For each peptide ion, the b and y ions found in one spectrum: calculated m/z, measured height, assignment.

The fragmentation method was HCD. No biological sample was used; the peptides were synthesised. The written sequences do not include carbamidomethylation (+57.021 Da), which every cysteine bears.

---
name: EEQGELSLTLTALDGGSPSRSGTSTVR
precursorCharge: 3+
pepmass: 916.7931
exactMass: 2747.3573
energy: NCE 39
peak_list:
  175.119: 63  # y1
  259.092: 8  # b2
  274.187: 6  # y2
  375.235: 2  # y3
  444.173: 5  # b4
  462.267: 2  # y4
  524.281: 4  # y10^2
  596.307: 2  # y12^2
  620.336: 6  # y6
  624.818: 100  # y13^2
  682.332: 4  # y14^2
  707.368: 13  # y7
  738.874: 5  # y15^2
  774.392: 8  # y16^2
  824.916: 9  # y17^2
  863.469: 2  # y8
  881.458: 10  # y18^2
  931.982: 12  # y19^2
  988.524: 7  # y20^2
  1032.040: 10  # y21^2
  1088.582: 6  # y22^2
  1181.614: 3  # y24^2
  1248.629: 3  # y13

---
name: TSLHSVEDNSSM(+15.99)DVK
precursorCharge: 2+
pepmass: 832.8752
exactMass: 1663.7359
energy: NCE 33
peak_list:
  147.113: 47  # y1
  189.087: 32  # b2
  246.181: 100  # y2
  361.208: 25  # y3
  439.230: 87  # b4
  508.244: 36  # y4
  526.262: 66  # b5
  595.276: 20  # y5
  625.330: 26  # b6
  682.293: 68  # y12^2
  682.308: 68  # y6
  710.288: 18  # b13^2
  738.835: 19  # y13^2
  754.373: 25  # b7
  796.351: 26  # y7
  869.400: 23  # b8
  911.378: 24  # y8
  1040.420: 42  # y9
  1139.489: 45  # y10
  1226.521: 79  # y11

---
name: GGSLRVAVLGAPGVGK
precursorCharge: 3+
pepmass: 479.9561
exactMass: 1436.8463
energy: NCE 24
peak_list:
  115.050: 1  # b2
  147.113: 1  # y1
  202.082: 1  # b3
  204.134: 2  # y2
  229.142: 13  # y5^2
  236.137: 1  # b5^2
  264.661: 2  # y6^2
  285.672: 2  # b6^2
  293.171: 1  # y7^2
  303.203: 1  # y3
  315.166: 1  # b4
  321.190: 11  # b7^2
  349.713: 22  # y8^2
  360.224: 2  # y4
  370.724: 16  # b8^2
  399.248: 2  # y9^2
  427.266: 9  # b9^2
  455.777: 5  # b10^2
  457.277: 43  # y5
  471.267: 5  # b5
  491.296: 2  # b11^2
  528.314: 10  # y6
  562.351: 1  # y12^2
  568.333: 1  # b13^2
  570.336: 6  # b6
  585.336: 100  # y7
  618.893: 2  # y13^2
  641.373: 24  # b7
  662.409: 5  # y14^2
  698.420: 31  # y8
  740.441: 66  # b8
  797.488: 7  # y9
  853.525: 5  # b9
  868.525: 2  # y10
  910.547: 5  # b10
  981.584: 3  # b11

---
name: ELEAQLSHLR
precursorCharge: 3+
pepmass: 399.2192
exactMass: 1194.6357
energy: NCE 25
peak_list:
  175.119: 8  # y1
  213.135: 6  # y3^2
  243.134: 6  # b2
  256.651: 18  # y4^2
  288.203: 11  # y2
  313.193: 43  # y5^2
  377.222: 24  # y6^2
  412.741: 100  # y7^2
  425.262: 18  # y3
  477.262: 75  # y8^2
  512.294: 59  # y4
  533.804: 5  # y9^2
  571.272: 1  # b5
  625.378: 48  # y5
  753.437: 9  # y6
  824.474: 2  # y7

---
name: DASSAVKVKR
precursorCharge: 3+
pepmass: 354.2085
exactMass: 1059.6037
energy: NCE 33
peak_list:
  175.119: 100  # y1
  187.071: 3  # b2
  265.692: 3  # y4^2
  303.214: 4  # y2
  315.227: 4  # y5^2
  350.745: 7  # y6^2
  394.261: 7  # y7^2
  402.282: 12  # y3
  437.777: 11  # y8^2
  473.296: 4  # y9^2
  530.377: 23  # y4
  629.446: 10  # y5
  700.483: 8  # y6
  787.515: 3  # y7

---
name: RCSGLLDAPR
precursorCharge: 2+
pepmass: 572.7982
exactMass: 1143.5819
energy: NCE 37
peak_list:
  175.119: 29  # y1
  272.172: 10  # y2
  317.139: 1  # b2
  343.209: 96  # y3
  404.171: 1  # b3
  458.236: 3  # y4
  461.193: 3  # b4
  571.320: 3  # y5
  574.277: 11  # b5
  684.404: 1  # y6
  687.361: 8  # b6
  741.425: 6  # y7
  802.388: 100  # b7
  828.457: 10  # y8
  873.425: 15  # b8
  970.477: 3  # b9
  988.488: 14  # y9

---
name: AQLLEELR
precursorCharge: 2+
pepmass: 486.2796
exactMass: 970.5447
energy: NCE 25
peak_list:
  175.119: 2  # y1
  200.103: 71  # b2
  288.203: 5  # y2
  313.187: 24  # b3
  330.190: 1  # y5^2
  386.732: 3  # y6^2
  417.246: 6  # y3
  426.271: 3  # b4
  450.761: 4  # y7^2
  546.288: 28  # y4
  555.314: 1  # b5
  659.372: 51  # y5
  684.356: 1  # b6
  772.456: 100  # y6
  797.440: 1  # b7
  900.515: 1  # y7

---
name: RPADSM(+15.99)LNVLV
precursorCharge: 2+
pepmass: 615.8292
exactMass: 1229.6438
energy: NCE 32
peak_list:
  118.086: 4  # y1
  231.170: 35  # y2
  254.161: 2  # b2
  325.198: 2  # b3
  330.239: 1  # y3
  337.650: 15  # b6^2
  394.192: 16  # b7^2
  440.225: 11  # b4
  451.213: 65  # b8^2
  500.748: 75  # b9^2
  527.257: 6  # b5
  557.290: 5  # b10^2
  674.293: 59  # b6
  787.377: 33  # b7
  901.420: 90  # b8
  1000.488: 100  # b9
  1113.572: 8  # b10

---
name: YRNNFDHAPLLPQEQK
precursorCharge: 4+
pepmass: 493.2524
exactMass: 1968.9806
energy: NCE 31
peak_list:
  147.113: 21  # y1
  275.171: 8  # y2
  315.166: 52  # y5^2
  340.155: 2  # b8^3
  371.708: 2  # y6^2
  404.214: 8  # y3
  474.210: 46  # b7^2
  509.728: 100  # b8^2
  532.273: 13  # y4
  558.255: 57  # b9^2
  614.797: 83  # b10^2
  629.325: 84  # y5
  638.338: 3  # y11^2
  671.339: 5  # b11^2
  695.326: 2  # b5
  810.353: 13  # b6
  947.412: 5  # b7
  1018.449: 19  # b8

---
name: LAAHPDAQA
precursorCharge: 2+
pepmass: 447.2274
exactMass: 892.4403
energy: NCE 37
peak_list:
  185.128: 30  # b2
  218.114: 4  # y2
  256.166: 4  # b3
  289.151: 2  # y3
  303.156: 12  # b6^2
  338.674: 3  # b7^2
  355.167: 2  # y7^2
  393.224: 100  # b4
  404.178: 1  # y4
  490.277: 4  # b5
  501.230: 14  # y5
  605.304: 52  # b6
  638.289: 3  # y6
  676.341: 41  # b7
  709.326: 3  # y7
  780.363: 4  # y8
  804.400: 6  # b8

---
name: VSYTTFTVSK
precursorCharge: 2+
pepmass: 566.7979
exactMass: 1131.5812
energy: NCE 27
peak_list:
  147.113: 4  # y1
  187.108: 67  # b2
  234.145: 15  # y2
  333.213: 8  # y3
  341.692: 1  # y6^2
  350.171: 5  # b3
  392.216: 1  # y7^2
  434.261: 12  # y4
  451.219: 8  # b4
  473.748: 18  # y8^2
  517.264: 2  # y9^2
  552.266: 1  # b5
  581.329: 22  # y5
  682.377: 59  # y6
  699.335: 1  # b6
  783.425: 83  # y7
  800.383: 1  # b7
  946.488: 100  # y8
  986.483: 1  # b9
  1033.520: 76  # y9

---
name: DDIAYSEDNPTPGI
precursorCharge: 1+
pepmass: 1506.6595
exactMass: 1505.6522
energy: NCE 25
peak_list:
  286.176: 100  # y3
  344.145: 14  # b3
  415.182: 42  # b4
  484.277: 76  # y5
  578.246: 48  # b5
  598.320: 34  # y6
  665.278: 16  # b6
  713.346: 11  # y7
  909.347: 25  # b8
  929.421: 32  # y9
  1023.390: 74  # b9
  1092.484: 17  # y10
  1120.443: 11  # b10
  1163.521: 10  # y11
  1221.491: 71  # b11

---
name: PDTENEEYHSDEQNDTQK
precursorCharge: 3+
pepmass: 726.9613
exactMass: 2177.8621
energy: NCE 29
peak_list:
  147.113: 9  # y1
  213.087: 50  # b2
  314.135: 14  # b3
  376.219: 26  # y3
  443.177: 13  # b4
  558.217: 31  # b9^2
  601.258: 24  # y10^2
  682.789: 21  # y11^2
  747.311: 11  # y12^2
  787.797: 14  # b13^2
  862.390: 12  # y7
  868.853: 30  # y14^2
  933.375: 20  # y15^2
  977.417: 20  # y8
  978.369: 12  # b8
  983.898: 79  # y16^2
  1041.412: 100  # y17^2
  1064.449: 39  # y9
  1201.508: 14  # y10